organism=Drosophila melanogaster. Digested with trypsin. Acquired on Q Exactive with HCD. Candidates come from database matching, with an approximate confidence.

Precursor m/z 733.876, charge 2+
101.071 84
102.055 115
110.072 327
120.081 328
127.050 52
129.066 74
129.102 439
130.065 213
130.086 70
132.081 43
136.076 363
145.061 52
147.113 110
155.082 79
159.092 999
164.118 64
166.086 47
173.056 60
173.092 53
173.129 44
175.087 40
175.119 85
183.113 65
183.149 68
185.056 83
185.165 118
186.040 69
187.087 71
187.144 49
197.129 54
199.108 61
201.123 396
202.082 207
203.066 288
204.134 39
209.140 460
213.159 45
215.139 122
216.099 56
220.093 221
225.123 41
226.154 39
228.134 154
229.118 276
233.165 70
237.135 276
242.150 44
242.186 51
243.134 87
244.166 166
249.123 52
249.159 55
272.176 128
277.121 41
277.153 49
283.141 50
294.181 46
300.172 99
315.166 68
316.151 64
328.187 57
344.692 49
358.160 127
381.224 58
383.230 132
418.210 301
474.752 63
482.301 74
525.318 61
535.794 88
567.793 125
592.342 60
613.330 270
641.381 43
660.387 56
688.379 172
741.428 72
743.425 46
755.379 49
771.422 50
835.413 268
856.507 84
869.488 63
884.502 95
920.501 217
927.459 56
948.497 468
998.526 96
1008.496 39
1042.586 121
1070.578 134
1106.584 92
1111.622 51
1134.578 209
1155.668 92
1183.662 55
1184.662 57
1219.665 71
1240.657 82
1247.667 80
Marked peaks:
- imm. Y, 136.08
- imm. W, 159.09
- y2-H2O, 202.08
- y2-NH3, 203.07
- y2, 220.09
- b2-NH3, 237.14
- y3-H2O, 315.17
- y3-NH3, 316.15
- b6^2+, 344.69
- b7^2+, 418.21
- b8^2+, 474.75
- b5, 525.32
- b9^2+, 567.79
- a6, 660.39
- b6, 688.38
- b7, 835.41
- b8-CH4SO, 884.50
- a8, 920.50
- b8, 948.50
- b9-CH4SO, 1070.58
- a9, 1106.58
- b9, 1134.58
- b10-CH4SO, 1183.66
- b10-CH4SO isotope, 1184.66
- a10, 1219.67
- b10, 1247.67
Ranked matches:
* RPLSAYM(ox)LWLNS 0.99
Formula: C67H103N17O18S | Monoisotopic mass: 1465.7388 Da | Cleavages seen: 6 of 11 | Protein match: High mobility group protein D (HmgD, Q05783) | Position in protein: 7-18 | Order not shown by the fragments: R1-A5, N11-S12